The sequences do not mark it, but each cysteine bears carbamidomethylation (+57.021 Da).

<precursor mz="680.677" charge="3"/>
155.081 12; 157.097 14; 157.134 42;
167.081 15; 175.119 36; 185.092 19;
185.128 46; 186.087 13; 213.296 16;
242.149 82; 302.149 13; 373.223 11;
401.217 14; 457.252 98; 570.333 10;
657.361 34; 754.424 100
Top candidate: ALGAPGFVNAADSDPSLPANR
Probability: 0.90
Modified residues: none; Monoisotopic mass: 2039.0072 Da; Explained intensity: 95%; Residues whose order the peaks leave open: A1-L2, A4-D14, P18-N20
Labelled peaks:
175.12,y1
457.25,y4
570.33,y5
657.36,y6
754.42,y7
185.13,b2
242.15,b3
157.13,a2
155.08,internal PG
157.10,internal PS-CO
167.08,internal PS-H2O
185.09,internal PS
186.09,internal NA
302.15,internal PGF
401.22,internal PGFV

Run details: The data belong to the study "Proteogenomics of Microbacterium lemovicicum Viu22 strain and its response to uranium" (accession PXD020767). The sample is from Microbacterium sp. LEw-1055. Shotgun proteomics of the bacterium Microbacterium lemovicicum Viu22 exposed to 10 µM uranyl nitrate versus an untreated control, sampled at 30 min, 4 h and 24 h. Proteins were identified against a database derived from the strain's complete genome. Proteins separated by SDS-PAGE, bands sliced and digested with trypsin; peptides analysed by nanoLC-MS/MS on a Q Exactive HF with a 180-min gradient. The sample: strain: Viu22. For digestion, trypsin was used. Spectra were acquired on Q Exactive HF.